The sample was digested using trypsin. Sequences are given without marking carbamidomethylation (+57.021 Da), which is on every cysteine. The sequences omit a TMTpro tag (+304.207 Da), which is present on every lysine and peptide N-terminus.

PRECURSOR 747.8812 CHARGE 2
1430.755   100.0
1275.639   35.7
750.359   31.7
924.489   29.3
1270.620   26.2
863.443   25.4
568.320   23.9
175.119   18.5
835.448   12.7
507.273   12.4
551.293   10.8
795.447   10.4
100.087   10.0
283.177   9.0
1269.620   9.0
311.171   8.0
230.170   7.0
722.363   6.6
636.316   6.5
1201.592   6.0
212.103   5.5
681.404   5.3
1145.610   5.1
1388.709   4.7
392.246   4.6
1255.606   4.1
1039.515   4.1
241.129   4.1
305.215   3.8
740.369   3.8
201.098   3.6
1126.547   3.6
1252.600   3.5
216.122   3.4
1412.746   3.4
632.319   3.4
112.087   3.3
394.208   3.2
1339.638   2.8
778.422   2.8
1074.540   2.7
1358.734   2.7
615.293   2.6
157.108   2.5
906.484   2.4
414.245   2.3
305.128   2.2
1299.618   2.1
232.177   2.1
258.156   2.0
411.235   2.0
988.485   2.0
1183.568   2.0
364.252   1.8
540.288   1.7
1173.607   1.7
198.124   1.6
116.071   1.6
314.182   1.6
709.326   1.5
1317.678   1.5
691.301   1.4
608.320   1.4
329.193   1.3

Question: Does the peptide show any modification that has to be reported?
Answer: Yes, as follows: oxidation on M10.

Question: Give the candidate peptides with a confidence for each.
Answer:
  SDENIPGGVM[Oxidation]R (prob. 0.99)

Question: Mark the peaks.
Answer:
* 112.087 = Imm-R-NH3
* 157.108 = y1-H2O
* 175.119 = y1
* 212.103 = int(PGG)
* 258.156 = y2-CH4SO
* 305.128 = y2-NH3
* 305.215 = whole tag
* 311.171 = int(PGGV)
* 364.252 = a1
* 392.246 = b1
* 414.245 = y4-CH4SO
* 507.273 = b2
* 568.320 = y6-CH4SO
* 608.320 = a3
* 615.293 = y6-NH3
* 632.319 = y6
* 636.316 = b3
* 681.404 = y7-CH4SO
* 722.363 = a4
* 750.359 = b4
* 795.447 = y8-CH4SO
* 835.448 = a5
* 863.443 = b5
* 924.489 = y9-CH4SO
* 988.485 = y9
* 1039.515 = y10-CH4SO
* 1074.540 = b8
* 1145.610 = a9
* 1173.607 = b9

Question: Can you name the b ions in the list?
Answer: b1, b2, b3, b4, b5, b8 and b9.

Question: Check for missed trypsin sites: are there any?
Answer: None were missed.

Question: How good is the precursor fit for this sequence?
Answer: The error is +0.6 ppm, given a calculated m/z of 747.8807.

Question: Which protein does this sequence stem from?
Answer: Carboxypeptidase D (CPD, O75976), residues 1144 to 1154.